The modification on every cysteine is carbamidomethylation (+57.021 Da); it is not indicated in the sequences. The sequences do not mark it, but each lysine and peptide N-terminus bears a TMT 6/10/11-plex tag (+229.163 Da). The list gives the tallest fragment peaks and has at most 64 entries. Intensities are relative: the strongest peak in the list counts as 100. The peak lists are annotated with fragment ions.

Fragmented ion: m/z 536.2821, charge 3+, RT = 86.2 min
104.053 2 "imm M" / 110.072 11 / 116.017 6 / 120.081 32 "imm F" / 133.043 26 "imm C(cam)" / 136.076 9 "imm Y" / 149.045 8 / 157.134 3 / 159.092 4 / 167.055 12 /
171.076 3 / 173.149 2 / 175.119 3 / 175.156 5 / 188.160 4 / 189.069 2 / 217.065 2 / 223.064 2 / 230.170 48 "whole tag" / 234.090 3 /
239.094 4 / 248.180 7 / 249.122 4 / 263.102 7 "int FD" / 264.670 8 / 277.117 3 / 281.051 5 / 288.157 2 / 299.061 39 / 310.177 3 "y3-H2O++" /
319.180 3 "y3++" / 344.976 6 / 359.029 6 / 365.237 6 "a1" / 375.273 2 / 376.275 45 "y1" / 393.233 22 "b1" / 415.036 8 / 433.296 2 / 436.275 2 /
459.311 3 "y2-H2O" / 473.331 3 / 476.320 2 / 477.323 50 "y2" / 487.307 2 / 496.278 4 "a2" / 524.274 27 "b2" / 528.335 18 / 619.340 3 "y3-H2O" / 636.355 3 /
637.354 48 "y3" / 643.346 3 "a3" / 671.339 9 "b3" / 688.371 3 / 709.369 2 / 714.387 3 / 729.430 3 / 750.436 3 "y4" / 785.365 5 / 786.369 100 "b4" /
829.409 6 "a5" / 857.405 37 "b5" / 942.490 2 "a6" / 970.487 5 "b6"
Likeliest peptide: YMFDALCTK (99%)
Modified residues: only the fixed ones; Elemental formula: C67[13C]8H117N13[15N]2O19S2; Calculated mass: 1605.8301 Da; Explained intensity: 71%; Cleavages seen: 8 of 8; Source protein: C4b-binding protein alpha chain (C4BPA, Q28065)

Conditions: organism=Bos taurus. The sample: material: serum. The protease used was trypsin. MS used: Q Exactive.